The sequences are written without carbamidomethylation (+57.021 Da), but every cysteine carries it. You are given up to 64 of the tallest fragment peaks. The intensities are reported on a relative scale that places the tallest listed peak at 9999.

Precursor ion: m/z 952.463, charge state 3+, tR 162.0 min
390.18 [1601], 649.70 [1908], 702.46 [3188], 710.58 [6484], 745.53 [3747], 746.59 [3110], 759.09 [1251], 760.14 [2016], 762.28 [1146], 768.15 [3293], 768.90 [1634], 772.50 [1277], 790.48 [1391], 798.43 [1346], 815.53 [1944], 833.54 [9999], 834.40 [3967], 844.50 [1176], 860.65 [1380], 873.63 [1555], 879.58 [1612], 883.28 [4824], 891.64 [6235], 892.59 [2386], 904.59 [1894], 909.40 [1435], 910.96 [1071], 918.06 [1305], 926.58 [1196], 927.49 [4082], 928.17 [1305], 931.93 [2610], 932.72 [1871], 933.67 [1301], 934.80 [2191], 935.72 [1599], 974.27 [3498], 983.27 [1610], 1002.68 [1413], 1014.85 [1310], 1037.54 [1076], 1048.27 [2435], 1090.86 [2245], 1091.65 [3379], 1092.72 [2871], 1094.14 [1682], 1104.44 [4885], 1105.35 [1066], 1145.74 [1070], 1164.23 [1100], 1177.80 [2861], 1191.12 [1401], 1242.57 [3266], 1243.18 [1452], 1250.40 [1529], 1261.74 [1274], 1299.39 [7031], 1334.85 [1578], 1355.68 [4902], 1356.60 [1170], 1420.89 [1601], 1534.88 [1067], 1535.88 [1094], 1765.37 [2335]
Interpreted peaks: 833.54 (b7 or b14++), 710.58 (b12++), 891.64 (y7), 1104.44 (b19++), 883.28 (b15++), 745.53 (y6-NH3), 974.27 (b17-H2O++), 1091.65 (y9), 768.15 (b13++), 1242.57 (b21++), 1092.72 (y9 iso1), 1177.80 (b20++), 892.59 (y7 iso1), 815.53 (b7-H2O), 649.70 (y5), 983.27 (b17++), 873.63 (y7-H2O), 759.09 (b13-H2O++), 926.58 (b16++), 1535.88 (b13 iso1), 1534.88 (b13)
Ranking:
  (+43.01)-GEKPNTYPFDNIDMVSIEIFELLQ | likely, 80%

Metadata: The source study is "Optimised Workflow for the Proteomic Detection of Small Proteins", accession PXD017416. Organism: Bacillus subtilis subsp. subtilis str. 168. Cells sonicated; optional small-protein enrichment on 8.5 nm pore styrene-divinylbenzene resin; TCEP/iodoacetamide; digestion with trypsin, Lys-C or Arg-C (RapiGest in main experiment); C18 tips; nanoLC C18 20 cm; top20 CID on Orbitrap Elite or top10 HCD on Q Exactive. Sample conditions: strain: 168 trp+; material: cells; extract: Lys-C digest; method: LTQ Orbitrap Elite, CID. Digestion protease: trypsin. For these spectra the fragmentation method was CID. Low-resolution MS/MS; allow 0.5 m/z on fragment masses.